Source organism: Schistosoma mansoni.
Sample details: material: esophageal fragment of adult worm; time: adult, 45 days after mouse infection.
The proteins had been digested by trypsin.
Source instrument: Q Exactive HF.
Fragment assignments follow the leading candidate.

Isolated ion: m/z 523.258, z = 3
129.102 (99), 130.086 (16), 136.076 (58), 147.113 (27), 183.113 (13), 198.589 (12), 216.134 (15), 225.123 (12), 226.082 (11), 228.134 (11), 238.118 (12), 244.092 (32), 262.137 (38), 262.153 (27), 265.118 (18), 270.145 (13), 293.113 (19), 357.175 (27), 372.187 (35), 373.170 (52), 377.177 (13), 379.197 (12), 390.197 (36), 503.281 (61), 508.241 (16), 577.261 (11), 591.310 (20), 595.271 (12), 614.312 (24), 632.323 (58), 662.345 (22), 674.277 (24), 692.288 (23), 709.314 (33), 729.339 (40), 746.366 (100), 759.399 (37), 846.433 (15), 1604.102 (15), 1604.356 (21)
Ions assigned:
129.102  y1-H2O
130.086  y1-NH3
136.076  imm Y
147.113  y1
216.134  b2
226.082  NE-H2O internal
228.134  NL internal
244.092  NE internal
262.137  y2
265.118  YE-CO internal
293.113  YE internal
357.175  LNE internal
372.187  y3-H2O
373.170  y3-NH3
379.197  b3
390.197  y3
503.281  y4
508.241  b4
577.261  b5-H2O
595.271  b5
614.312  y5-H2O
632.323  y5
692.288  b6-NH3
709.314  b6
729.339  y6-NH3
746.366  y6
ID: SKYESNLNELQDK
Chance of being right: 0.99
PTMs: none
Elemental formula: C66H106N18O26
Neutral mass: 1566.752 Da
Residues whose order the peaks leave open: S1-K2